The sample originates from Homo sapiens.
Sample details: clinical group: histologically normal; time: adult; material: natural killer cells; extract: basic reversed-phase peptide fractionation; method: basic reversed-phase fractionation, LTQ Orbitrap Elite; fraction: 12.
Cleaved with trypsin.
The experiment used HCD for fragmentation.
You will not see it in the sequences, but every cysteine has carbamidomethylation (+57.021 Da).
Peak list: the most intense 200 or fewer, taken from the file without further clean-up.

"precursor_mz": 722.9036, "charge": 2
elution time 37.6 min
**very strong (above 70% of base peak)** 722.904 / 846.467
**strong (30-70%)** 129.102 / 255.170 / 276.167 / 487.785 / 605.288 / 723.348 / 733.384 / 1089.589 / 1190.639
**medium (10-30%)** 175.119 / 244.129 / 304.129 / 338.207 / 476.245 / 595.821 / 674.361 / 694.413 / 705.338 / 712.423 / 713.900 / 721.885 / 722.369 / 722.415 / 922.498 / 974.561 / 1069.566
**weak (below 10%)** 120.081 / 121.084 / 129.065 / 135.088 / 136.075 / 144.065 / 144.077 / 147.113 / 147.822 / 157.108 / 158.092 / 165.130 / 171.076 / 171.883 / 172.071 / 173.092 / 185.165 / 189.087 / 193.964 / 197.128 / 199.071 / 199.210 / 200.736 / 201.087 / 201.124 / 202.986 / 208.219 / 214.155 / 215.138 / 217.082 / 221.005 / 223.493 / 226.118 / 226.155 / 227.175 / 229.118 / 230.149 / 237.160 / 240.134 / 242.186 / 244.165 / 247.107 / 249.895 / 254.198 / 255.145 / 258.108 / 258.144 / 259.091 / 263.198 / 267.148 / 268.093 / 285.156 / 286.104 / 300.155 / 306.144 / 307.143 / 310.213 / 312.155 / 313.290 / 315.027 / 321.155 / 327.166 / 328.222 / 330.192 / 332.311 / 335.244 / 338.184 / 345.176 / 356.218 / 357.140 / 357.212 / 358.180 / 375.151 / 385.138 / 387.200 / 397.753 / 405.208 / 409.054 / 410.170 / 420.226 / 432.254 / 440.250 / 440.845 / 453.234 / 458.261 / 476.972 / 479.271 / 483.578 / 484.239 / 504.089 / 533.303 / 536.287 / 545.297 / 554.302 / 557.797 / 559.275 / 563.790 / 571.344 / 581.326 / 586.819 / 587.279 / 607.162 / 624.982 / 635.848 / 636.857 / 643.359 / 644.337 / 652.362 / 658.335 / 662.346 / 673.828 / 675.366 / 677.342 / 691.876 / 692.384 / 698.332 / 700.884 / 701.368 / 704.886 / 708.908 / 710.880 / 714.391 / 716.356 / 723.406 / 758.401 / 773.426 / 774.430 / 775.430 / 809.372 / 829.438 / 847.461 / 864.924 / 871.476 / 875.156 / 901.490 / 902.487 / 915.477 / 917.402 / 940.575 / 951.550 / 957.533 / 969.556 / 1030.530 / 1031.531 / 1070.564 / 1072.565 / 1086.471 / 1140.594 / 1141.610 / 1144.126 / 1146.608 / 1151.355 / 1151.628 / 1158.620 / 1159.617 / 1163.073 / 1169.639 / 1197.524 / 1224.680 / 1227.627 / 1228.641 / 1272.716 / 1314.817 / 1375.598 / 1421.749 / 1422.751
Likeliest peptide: [Acetyl]-LLSDKLKEAETR
Probability: 0.99
PTMs: acetylation on the N-terminus
Chemical formula: C62H109N17O22
Error: -0.5 ppm
Matched intensity: 49%
Bond coverage: 9 of 11
Precursor neutral mass: 1443.793 Da
Order taken from the database: L1-S3
Labelled peaks: 157.108 is y1-H2O; 158.092 is y1-NH3; 173.092 is int. EA-CO; 175.119 is y1; 201.087 is int. EA; 201.124 is int. LS; 230.149 is int. KE-CO; 240.134 is int. KE-H2O; 242.186 is int. KL; 244.129 is int. DK; 258.144 is int. KE; 276.167 is y2; 328.222 is a3; 338.207 is b3-H2O; 356.218 is b3; 357.212 is int. DKL; 387.200 is y3-H2O; 405.208 is y3; 453.234 is b4-H2O; 476.245 is y4; 479.271 is y8-NH3++; 487.785 is y8++; 545.297 is y9++; 581.326 is b5-H2O; 587.279 is y5-H2O; 605.288 is y5; 635.848 is b11++; 694.413 is b6-H2O; 712.423 is b6; 713.900 is precursor-H2O++; 714.391 is precursor-NH3++; 716.356 is y6-NH3; 722.904 is precursor++; 723.406 is precursor++ iso1; 733.384 is y6; 829.438 is y7-NH3; 846.467 is y7; 951.550 is b8-H2O; 957.533 is y8-NH3; 969.556 is b8; 974.561 is y8; 1072.565 is y9-NH3; 1089.589 is y9; 1151.628 is b10-H2O; 1158.620 is y10-H2O; 1159.617 is y10-H2O iso1; 1169.639 is b10